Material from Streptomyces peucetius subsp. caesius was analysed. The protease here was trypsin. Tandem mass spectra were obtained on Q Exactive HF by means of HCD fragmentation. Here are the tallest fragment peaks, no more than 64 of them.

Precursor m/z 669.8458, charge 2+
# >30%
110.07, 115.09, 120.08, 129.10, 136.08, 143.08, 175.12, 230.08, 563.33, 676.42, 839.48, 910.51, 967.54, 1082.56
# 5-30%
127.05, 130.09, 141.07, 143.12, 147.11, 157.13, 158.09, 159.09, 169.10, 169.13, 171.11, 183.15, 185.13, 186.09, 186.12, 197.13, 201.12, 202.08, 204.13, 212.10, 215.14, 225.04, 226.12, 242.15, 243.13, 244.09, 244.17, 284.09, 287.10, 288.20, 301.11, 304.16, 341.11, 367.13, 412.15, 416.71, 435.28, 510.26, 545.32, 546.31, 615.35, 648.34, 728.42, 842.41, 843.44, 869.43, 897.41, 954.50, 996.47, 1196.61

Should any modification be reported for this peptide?
No modification to report.

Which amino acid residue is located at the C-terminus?
Arginine (R)

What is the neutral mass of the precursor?
With 1.00728 as the proton mass, (m/z − 1.00728) × 2 = 1337.677 Da.

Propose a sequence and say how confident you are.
{"AANDGAYLQFLR": 0.99}

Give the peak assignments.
[(115.09, "a2"), (120.08, "immonium F"), (136.08, "immonium Y"), (143.08, "b2"), (158.09, "y1-NH3"), (175.12, "y1"), (186.09, "internal AN"), (202.08, "internal ND-CO"), (230.08, "internal ND"), (242.15, "internal LQ"), (244.09, "internal DGA"), (287.10, "internal NDG"), (288.20, "y2"), (301.11, "internal AND"), (412.15, "b5-NH3"), (435.28, "y3"), (545.32, "y4-H2O"), (546.31, "y4-NH3"), (563.33, "y4"), (676.42, "y5"), (839.48, "y6"), (910.51, "y7"), (967.54, "y8"), (1082.56, "y9"), (1196.61, "y10")]

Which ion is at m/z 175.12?
What appears at m/z 175.12 is y1, namely the last residue (R), charge 1+.

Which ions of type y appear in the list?
y1, y2, y3, y4, y5, y6, y7, y8, y9 and y10.

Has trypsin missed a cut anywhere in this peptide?
It has none.

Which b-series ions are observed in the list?
b2.